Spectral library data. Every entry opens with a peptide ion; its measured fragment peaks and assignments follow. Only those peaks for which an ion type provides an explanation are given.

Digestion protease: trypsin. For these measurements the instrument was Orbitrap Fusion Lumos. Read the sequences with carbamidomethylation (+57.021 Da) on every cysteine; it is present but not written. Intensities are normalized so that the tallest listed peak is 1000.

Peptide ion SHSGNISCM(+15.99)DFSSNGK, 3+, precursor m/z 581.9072
mz=104.05; int=110; id=imm. M
mz=120.08; int=343; id=imm. F
mz=129.10; int=324; id=y1-H2O+
mz=133.04; int=253; id=imm. C(cam)
mz=197.10; int=115; id=a2+
mz=204.13; int=203; id=y2+
mz=225.10; int=709; id=b2+
mz=235.11; int=138; id=FS internal
mz=301.15; int=169; id=y3-NH3+
mz=312.13; int=161; id=b3+
mz=318.18; int=167; id=y3+
mz=405.20; int=177; id=y4+
mz=410.14; int=129; id=M(+15.99)DF internal
mz=483.19; int=882; id=b5+
mz=492.24; int=1000; id=y5+
mz=531.21; int=150; id=y9++
mz=578.26; int=182; id=b6-H2O+
mz=596.28; int=850; id=b6+
mz=639.31; int=537; id=y6+
mz=665.30; int=275; id=b7-H2O+
mz=683.31; int=318; id=b7+
mz=754.34; int=883; id=y7+
mz=901.37; int=219; id=y8+
Match probability: 99%

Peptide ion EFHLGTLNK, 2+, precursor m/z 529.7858
mz=110.07; int=533; id=imm. H
mz=120.08; int=85; id=imm. F
mz=129.10; int=629; id=y1-H2O+
mz=130.09; int=220; id=y1-NH3+
mz=147.11; int=366; id=y1+
mz=223.15; int=77; id=HL-CO internal
mz=244.13; int=173; id=y2-NH3+
mz=249.12; int=394; id=a2+
mz=251.15; int=104; id=HL internal
mz=261.16; int=382; id=y2+
mz=285.13; int=81; id=FH internal
mz=383.22; int=79; id=y7-NH3++
mz=396.17; int=500; id=b3-H2O+
mz=414.18; int=590; id=b3+
mz=509.25; int=149; id=b4-H2O+
mz=532.31; int=595; id=y5+
mz=645.39; int=500; id=y6+
mz=667.32; int=185; id=b6-H2O+
mz=685.33; int=105; id=b6+
mz=782.45; int=1000; id=y7+
mz=798.41; int=97; id=b7+
mz=895.43; int=99; id=b8-NH3+
Match probability: 99%

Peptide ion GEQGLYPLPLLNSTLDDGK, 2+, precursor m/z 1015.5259
mz=101.07; int=92; id=imm. Q
mz=136.08; int=354; id=imm. Y
mz=159.08; int=37; id=a2+
mz=183.15; int=170; id=PL-CO internal
mz=186.09; int=163; id=QG internal
mz=187.07; int=231; id=b2+
mz=204.13; int=101; id=y2+
mz=211.14; int=206; id=PL internal
mz=261.12; int=83; id=YP internal
mz=297.12; int=111; id=b3-H2O+
mz=299.17; int=198; id=QGL internal
mz=308.20; int=80; id=PLP internal
mz=315.13; int=157; id=b3+
mz=319.16; int=105; id=y3+
mz=324.23; int=79; id=LPL internal
mz=372.15; int=171; id=b4+
mz=374.21; int=61; id=LYP internal
mz=421.28; int=70; id=PLPL internal
mz=434.19; int=61; id=y4+
mz=438.27; int=90; id=PLLN internal
mz=457.24; int=193; id=a5+
mz=485.24; int=123; id=b5+
mz=547.26; int=68; id=y5+
mz=630.30; int=84; id=b6-H2O+
mz=648.31; int=192; id=b6+
mz=735.35; int=198; id=y7+
mz=849.39; int=301; id=y8+
mz=962.48; int=261; id=y9+
mz=1154.59; int=175; id=y11-H2O+
mz=1172.61; int=921; id=y11+
mz=1365.72; int=57; id=b13-NH3+
mz=1382.75; int=1000; id=b13+
mz=1545.81; int=218; id=y14+
Match probability: 99%